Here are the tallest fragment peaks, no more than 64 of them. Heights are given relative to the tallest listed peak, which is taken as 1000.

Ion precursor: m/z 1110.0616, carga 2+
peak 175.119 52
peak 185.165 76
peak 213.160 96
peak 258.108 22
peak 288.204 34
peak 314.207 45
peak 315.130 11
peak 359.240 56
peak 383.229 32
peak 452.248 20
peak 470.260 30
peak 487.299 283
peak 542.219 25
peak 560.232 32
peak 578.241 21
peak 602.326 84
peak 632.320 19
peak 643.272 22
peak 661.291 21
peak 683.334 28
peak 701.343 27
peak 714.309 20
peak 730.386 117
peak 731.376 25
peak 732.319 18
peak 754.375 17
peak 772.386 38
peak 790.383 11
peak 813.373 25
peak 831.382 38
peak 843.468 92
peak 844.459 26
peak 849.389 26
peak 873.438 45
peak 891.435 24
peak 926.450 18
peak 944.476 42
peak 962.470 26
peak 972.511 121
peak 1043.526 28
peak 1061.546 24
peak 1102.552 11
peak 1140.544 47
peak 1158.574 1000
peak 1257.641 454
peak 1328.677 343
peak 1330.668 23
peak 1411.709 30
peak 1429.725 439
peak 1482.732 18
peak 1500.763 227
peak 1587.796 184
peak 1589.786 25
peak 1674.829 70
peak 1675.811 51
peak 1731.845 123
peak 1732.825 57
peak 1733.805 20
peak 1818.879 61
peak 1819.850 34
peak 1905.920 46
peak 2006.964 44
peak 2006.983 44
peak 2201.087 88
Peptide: IVTSSGSSATAVGEEIQDGAALR, 99%
Precursor mass error: +0.4 ppm | Bond coverage: 19 of 22 | Precursor neutral mass: 2218.109 Da
Fragment annotation: y1+ (175.119); a2+ (185.165); b2+ (213.160); y2+ (288.204); b3+ (314.207); DGAA internal (315.130); y3+ (359.240); b4-H2O+ (383.229); b5-H2O+ (470.260); y5+ (487.299); y6+ (602.326); b7+ (632.320); b8-H2O+ (701.343); y7+ (730.386); b9-H2O+ (772.386); y8+ (843.468); b10-H2O+ (873.438); b10+ (891.435); b11-H2O+ (944.476); b11+ (962.470); y9+ (972.511); b12-H2O+ (1043.526); b12+ (1061.546); y11+ (1158.574); y12+ (1257.641); y13+ (1328.677); y14-H2O+ (1411.709); y14+ (1429.725); y15+ (1500.763); y16+ (1587.796); y17+ (1674.829); y18+ (1731.845); b18+ (1732.825); y19+ (1818.879); y20+ (1905.920); y21+ (2006.964)

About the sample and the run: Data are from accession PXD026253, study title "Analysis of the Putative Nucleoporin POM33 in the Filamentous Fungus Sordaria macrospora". Origin (species): Sordaria macrospora. Experimental condition: material: mycelium; medium: biomalt maize medium (BMM), liquid; time: 3 days growth; extract: anti-TagRFP-T pulldown, in-gel tryptic digest. Proteolysis was carried out with trypsin. Data were collected on Q Exactive HF. Where isotope peaks gave a fragment's charge, it was converted to its singly charged m/z.